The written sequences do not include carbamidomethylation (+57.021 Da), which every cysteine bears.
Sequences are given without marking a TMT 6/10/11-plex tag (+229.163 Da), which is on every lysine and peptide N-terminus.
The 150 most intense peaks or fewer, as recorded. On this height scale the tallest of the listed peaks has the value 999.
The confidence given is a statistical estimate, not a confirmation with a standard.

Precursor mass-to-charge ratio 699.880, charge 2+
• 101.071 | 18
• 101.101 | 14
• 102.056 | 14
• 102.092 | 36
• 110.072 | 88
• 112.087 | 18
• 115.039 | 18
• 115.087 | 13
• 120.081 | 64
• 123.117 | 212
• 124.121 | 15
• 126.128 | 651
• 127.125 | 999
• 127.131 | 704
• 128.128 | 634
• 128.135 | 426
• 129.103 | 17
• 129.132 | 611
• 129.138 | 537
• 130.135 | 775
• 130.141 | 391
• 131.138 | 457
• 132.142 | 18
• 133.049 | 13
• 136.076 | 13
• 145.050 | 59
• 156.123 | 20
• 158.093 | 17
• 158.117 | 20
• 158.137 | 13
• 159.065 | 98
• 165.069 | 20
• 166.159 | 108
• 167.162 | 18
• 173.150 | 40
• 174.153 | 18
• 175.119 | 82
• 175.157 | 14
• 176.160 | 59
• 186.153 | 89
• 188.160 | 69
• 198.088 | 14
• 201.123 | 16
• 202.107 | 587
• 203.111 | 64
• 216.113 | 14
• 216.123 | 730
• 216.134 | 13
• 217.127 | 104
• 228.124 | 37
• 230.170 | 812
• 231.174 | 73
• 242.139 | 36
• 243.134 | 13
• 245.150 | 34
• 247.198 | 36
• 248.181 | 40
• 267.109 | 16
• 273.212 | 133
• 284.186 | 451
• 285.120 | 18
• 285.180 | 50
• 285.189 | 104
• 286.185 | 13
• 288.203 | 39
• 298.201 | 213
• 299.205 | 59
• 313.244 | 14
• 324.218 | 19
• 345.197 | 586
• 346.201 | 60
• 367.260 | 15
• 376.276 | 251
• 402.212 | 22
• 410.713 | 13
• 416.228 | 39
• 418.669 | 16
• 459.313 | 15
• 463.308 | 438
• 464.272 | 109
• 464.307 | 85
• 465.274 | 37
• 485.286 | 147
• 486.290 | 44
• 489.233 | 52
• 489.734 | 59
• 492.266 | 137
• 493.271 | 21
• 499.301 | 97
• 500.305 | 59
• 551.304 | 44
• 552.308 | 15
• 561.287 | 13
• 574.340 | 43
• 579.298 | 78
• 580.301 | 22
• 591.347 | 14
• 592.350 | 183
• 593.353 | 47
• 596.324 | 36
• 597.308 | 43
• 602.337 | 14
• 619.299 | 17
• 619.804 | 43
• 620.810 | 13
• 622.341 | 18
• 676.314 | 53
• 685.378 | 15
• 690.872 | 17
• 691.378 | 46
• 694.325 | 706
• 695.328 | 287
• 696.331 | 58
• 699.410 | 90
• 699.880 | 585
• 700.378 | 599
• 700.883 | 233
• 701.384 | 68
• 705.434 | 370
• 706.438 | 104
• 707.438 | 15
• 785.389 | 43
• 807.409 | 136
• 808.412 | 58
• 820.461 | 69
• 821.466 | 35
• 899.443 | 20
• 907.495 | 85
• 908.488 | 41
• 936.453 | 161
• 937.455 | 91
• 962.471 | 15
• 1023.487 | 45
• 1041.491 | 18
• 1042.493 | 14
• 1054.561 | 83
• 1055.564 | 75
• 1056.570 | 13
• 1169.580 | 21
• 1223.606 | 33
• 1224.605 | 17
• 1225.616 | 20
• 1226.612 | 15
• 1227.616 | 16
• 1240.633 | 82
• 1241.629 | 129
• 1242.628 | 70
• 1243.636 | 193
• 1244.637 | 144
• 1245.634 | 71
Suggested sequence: DFSDIESK
Estimated probability: 99%
Formula: C56[13C]8H101N11[15N]2O21
Backbone bonds with an ion: 7 of 7
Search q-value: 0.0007
Protein match: Lipoprotein lipase (Lpl, P11152)
Location: 33-40
Protein's organism: Mus musculus
Observed mass: 1397.745 Da
Stretches of unproven order: none
Annotation: tag reporter = 127.125, intact tag = 230.170, tag reporter = 130.135, b4 = 694.325, tag reporter = 127.131, tag reporter = 126.128, tag reporter = 128.128, tag reporter = 129.132, p^2 iso1 = 700.378, b1 = 345.197, p^2 = 699.880, tag reporter = 129.138, tag reporter = 131.138, y2 = 463.308, tag reporter = 128.135, tag reporter = 130.141, y4 = 705.434, b4 iso1 = 695.328, y1 = 376.276, p^2 iso2 = 700.883, y3 = 592.350, b6 = 936.453, b2 = 492.266, b5 = 807.409, a2 = 464.272, y4 iso1 = 706.438, b6 iso1 = 937.455, y6 = 907.495, y7 = 1054.561, b3 = 579.298, y7 iso1 = 1055.564, intact tag iso1 = 231.174, y5 = 820.461, p^2 iso3 = 701.384, immonium F = 120.081, b1 iso1 = 346.201, b4 iso2 = 696.331, b5 iso1 = 808.412, b4-H2O = 676.314, y3 iso1 = 593.353, b7 = 1023.487, a3 = 551.304, y3-H2O = 574.340, a2 iso1 = 465.274, y5 iso1 = 821.466, b3 iso1 = 580.301, b2 iso1 = 493.271, tag reporter iso1 = 132.142, p-H2O^2 = 690.872, y4 iso2 = 707.438, a3 iso1 = 552.308, immonium E = 102.056, b3-H2O = 561.287, y7 iso2 = 1056.570

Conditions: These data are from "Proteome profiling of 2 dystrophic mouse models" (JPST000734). Organism: Mus musculus. Experimental condition: strain: C57BL/6 background; material: tibialis anterior muscle; health: mixed: healthy and Duchenne muscular dystrophy models; time: 80 weeks of age; multiplexed genotypes: wild type, mdx, mdx52 (3 mice each); fraction: IEF fraction 14. Proteins were cut into peptides with trypsin. The measurements used Q Exactive as the mass spectrometer and HCD for fragmentation.